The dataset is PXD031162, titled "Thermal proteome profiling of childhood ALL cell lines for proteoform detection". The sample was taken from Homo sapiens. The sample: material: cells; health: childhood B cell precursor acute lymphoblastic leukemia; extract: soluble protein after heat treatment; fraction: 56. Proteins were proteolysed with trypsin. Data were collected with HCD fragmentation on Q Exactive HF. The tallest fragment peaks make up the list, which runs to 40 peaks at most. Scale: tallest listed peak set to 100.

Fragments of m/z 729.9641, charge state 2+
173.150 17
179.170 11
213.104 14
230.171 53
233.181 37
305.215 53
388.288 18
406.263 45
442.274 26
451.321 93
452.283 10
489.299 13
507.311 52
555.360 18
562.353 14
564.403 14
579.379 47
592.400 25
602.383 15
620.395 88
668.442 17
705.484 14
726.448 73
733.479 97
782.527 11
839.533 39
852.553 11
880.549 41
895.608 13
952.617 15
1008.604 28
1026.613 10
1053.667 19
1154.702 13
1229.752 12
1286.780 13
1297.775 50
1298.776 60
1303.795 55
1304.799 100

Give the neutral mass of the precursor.
The m/z less the proton mass (1.00728), all multiplied by 2, is 1457.914 Da.

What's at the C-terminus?
It is lysine (K).

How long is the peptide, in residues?
7 residues.

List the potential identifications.
[TMTpro]-TTLLFQK[TMTpro]
Conf.: 99%

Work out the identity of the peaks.
b4 733.479, y1 451.321, b3 620.395, y3 726.448, whole tag 305.215, b2 507.311, y2 579.379, b1 406.263, b5 880.549, y4 839.533, b6 1008.604, a3 592.400, y6 1053.667, b3-H2O 602.383, y5 952.617, a4 705.484, y2-NH3 562.353, b2-H2O 489.299, a5 852.553

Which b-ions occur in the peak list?
b1, b2, b3, b4, b5 and b6.

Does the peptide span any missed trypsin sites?
Zero missed sites.